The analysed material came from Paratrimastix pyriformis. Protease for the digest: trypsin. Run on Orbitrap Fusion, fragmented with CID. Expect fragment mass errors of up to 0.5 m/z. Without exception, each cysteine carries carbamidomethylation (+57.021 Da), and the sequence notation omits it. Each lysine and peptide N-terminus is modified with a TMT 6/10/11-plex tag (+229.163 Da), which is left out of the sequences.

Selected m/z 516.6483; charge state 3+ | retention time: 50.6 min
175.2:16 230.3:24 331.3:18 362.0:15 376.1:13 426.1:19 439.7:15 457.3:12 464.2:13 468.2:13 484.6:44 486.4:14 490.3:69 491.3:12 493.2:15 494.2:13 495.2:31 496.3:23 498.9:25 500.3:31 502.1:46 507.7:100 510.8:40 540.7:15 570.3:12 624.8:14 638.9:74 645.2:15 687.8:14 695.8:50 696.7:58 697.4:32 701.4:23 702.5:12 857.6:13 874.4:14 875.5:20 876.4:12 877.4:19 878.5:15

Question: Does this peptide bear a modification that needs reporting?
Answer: Nope.

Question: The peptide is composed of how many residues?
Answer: Length: 9 residues.

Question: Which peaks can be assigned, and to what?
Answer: {"175.2": "y1", "468.2": "y4", "490.3": "b4^2", "510.8": "precursor-18^3", "540.7": "b5^2", "638.9": "b7^2", "687.8": "b8^2"}

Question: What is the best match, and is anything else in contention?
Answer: KYQTTPVPR
Confidence: 0.95
Other possibilities: -